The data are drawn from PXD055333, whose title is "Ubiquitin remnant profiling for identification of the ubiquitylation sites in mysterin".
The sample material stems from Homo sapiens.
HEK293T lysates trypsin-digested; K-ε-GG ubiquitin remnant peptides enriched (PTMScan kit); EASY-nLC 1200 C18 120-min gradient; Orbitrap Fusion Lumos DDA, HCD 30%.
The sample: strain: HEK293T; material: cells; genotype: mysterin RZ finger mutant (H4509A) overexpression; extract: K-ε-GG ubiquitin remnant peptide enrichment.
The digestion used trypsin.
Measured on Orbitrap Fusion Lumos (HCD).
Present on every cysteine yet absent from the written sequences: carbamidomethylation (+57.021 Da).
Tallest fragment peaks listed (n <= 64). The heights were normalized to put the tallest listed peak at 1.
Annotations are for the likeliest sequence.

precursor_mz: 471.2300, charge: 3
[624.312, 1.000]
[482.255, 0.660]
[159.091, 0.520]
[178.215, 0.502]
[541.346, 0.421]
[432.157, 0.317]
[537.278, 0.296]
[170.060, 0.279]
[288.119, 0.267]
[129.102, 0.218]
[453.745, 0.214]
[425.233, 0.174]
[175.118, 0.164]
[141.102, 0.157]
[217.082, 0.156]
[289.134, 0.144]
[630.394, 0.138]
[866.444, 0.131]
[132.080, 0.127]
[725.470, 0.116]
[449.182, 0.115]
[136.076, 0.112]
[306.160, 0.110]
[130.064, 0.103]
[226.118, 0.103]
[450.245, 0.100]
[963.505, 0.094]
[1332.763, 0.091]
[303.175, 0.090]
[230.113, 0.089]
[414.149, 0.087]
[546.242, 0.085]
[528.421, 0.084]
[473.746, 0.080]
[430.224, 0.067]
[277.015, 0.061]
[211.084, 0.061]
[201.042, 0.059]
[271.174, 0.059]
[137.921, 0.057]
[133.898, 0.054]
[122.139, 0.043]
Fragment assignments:
- y1 +R, 175.118
- y2 +Q, 303.175
- y3 +F, 450.245
- y4 +S, 537.278
- y5 +S, 624.312
- y6 +K[GG], 866.444
- y7 +P, 963.505
- y7^2, 482.255
- b3 +WFD, 449.182
- b4 +P, 546.242
- y7-NH3^2, 473.746
- a2, 306.160
- imm. W, 159.091
Top candidate: WFDPK[GG]SSFQR
Match confidence: 0.99
Other candidates: none
Modifications: a diglycine remnant of ubiquitin on K5; Molecular formula: C65H90N18O18; Monoisotopic mass: 1410.6680 Da; Precursor error: +0.1 ppm; Explained intensity: 44%; Cleavages seen: 7 of 9; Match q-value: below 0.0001; Species: Homo sapiens